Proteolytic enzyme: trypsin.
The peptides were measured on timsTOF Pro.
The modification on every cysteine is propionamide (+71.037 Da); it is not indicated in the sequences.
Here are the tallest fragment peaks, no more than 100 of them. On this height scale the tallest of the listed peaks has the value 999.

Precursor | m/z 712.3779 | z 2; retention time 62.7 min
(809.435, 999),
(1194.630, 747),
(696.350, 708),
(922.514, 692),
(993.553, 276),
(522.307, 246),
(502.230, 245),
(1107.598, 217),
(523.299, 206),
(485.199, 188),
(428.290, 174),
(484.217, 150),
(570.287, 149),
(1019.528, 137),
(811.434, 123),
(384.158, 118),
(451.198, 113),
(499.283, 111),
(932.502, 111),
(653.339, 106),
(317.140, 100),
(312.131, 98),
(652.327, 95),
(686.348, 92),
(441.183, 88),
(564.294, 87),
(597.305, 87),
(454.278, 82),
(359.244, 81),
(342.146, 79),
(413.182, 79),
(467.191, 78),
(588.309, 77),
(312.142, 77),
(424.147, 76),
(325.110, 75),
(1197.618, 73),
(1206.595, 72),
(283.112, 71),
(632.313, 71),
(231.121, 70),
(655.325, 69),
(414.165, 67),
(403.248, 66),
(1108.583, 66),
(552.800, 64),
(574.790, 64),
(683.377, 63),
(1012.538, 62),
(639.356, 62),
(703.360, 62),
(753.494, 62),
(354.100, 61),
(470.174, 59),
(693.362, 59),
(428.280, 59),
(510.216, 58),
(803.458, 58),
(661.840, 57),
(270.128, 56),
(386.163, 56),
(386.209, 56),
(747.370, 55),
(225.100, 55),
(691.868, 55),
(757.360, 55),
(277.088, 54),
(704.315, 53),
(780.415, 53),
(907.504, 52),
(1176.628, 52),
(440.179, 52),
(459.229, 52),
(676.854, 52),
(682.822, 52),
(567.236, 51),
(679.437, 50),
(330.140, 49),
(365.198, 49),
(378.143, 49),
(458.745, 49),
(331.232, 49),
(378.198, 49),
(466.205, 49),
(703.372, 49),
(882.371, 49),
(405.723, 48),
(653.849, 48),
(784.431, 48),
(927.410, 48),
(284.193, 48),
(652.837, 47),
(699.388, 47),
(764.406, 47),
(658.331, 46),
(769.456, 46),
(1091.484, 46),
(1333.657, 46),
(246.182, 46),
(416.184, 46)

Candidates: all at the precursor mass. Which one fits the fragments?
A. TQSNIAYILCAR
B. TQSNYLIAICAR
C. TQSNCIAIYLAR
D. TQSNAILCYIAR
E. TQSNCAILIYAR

D.

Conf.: very strong
Annotated peaks:
* 359.24 = y3
* 522.31 = y4
* 696.35 = y5
* 809.44 = y6
* 922.51 = y7
* 993.55 = y8
* 1107.60 = y9
* 1194.63 = y10
* 661.84 = y11^2+
* 317.14 = b3
* 502.23 = b5
* 1176.63 = y10-18
* 652.84 = y11-18^2+
* 653.34 = y11-17^2+
* 413.18 = b4-18
* 414.17 = b4-17
* 484.22 = b5-18
* 485.20 = b5-17
* 597.31 = b6-18
* 703.37 = precursor-18^2+
* 312.13 = int. QSN-18
* 330.14 = int. QSN
* 451.20 = int. LCY